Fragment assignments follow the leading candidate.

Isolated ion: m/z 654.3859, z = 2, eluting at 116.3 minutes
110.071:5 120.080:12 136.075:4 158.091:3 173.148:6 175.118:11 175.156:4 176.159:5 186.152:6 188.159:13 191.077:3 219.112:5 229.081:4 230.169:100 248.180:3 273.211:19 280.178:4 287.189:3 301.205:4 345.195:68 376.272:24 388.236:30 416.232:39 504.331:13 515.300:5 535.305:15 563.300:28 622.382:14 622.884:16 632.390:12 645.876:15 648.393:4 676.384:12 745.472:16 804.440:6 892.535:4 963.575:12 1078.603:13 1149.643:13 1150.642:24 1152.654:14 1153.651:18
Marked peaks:
m/z 376.272: y1 +K[TMT6plex]
m/z 504.331: y2 +Q
m/z 632.390: y3 +Q
m/z 745.472: y4 +L
m/z 892.535: y5 +F
m/z 963.575: y6 +A
m/z 345.195: b1 +[TMT6plex]-D
m/z 416.232: b2 +A
m/z 563.300: b3 +F
m/z 676.384: b4 +L
m/z 804.440: b5 +Q
m/z 388.236: a2
m/z 535.305: a3
m/z 645.876: precursor-NH3²⁺
m/z 219.112: int. AF
m/z 120.080: imm F
m/z 230.169: whole tag
Best candidate: [TMT6plex]-DAFLQQK[TMT6plex], 99%
Calculated mass: 1306.7651 Da | Precursor mass error: -6.0 ppm | Intensity explained: 65% | Bonds covered: 6 of 6 | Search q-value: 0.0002 | Protein match: WASH complex subunit 4 (Washc4, A0ABK0LHS6) | Residues: 388-394 | Species: Rattus norvegicus | Stretches of unproven order: none

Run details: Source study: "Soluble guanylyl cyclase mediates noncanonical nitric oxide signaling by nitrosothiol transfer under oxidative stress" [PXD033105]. Species in the dataset: Mus musculus and Rattus norvegicus. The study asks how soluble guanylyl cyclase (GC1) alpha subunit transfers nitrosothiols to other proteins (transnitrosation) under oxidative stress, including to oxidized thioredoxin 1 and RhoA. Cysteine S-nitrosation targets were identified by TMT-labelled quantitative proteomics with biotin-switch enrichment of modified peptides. The protease used was trypsin. Acquisition instrument: Q Exactive HF.